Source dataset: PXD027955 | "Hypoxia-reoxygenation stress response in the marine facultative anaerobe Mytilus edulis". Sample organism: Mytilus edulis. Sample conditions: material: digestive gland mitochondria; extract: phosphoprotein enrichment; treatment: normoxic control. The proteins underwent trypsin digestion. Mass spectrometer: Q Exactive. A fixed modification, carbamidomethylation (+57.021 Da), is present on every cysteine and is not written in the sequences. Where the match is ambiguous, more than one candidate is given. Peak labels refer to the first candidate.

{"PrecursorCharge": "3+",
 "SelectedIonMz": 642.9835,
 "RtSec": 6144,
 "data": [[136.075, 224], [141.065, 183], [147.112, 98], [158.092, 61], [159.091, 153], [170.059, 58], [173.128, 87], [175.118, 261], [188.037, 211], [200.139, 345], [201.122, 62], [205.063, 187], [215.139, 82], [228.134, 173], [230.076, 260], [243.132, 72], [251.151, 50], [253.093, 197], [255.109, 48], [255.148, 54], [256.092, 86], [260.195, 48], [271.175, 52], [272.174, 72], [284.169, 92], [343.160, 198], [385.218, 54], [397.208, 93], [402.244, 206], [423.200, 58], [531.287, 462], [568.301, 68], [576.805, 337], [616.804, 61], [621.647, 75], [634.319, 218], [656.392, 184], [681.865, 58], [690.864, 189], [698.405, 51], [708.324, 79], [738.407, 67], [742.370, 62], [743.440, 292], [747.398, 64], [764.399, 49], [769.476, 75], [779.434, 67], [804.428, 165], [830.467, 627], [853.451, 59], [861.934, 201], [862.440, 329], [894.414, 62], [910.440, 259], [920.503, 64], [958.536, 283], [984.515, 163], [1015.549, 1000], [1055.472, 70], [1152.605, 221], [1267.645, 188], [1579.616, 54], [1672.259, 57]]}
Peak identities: 175.12 -> y(1) +R; 402.24 -> y(3) +NL; 531.29 -> y(4) +E; 743.44 -> y(6) +VL; 830.47 -> y(7) +S; 958.54 -> y(8) +Q; 1015.55 -> y(9) +G; 1152.61 -> y(10) +H; 576.81 -> y(10)²⁺; 1267.65 -> y(11) +D; 634.32 -> y(11)²⁺; 690.86 -> y(12)²⁺ +L; 747.40 -> y(13)²⁺ +L; 804.43 -> y(14)²⁺ +N; 861.93 -> y(15)²⁺ +D; 205.06 -> b(2) +GM(ox); 158.09 -> y(1)-NH3; 271.18 -> y(2)-NH3; 385.22 -> y(3)-NH3; 568.30 -> y(10)-NH3²⁺; 681.87 -> y(12)-H2O²⁺; 738.41 -> y(13)-H2O²⁺; 141.07 -> b(2)-CH4SO; 256.09 -> b(3)-CH4SO; 621.65 -> precursor-CH4SO³⁺; 200.14 -> NL-CO internal; 215.14 -> LE-CO internal; 228.13 -> NL internal; 230.08 -> DN internal; 243.13 -> LE internal; 253.09 -> DH internal; 343.16 -> DNL internal; 423.20 -> LDHG internal; 862.44 -> y(15)²⁺ M+1
Best match: GM(ox)DNLLDHGQSVLENLR, probability 0.99
Mods: oxidation on M2; Formula: C79H131N25O29S; Mass error: +1.1 ppm; Matched intensity: 73%; Backbone bonds with an ion: 13 of 16; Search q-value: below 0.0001; Protein: GOSR2 (MEDL_5127, A0A8S3Q6C9); Position in protein: 137-153; Protein's organism: Mytilus edulis; Observed mass: 1925.929 Da; Residues the ladder does not order: G1-M2, V12-L13, N15-L16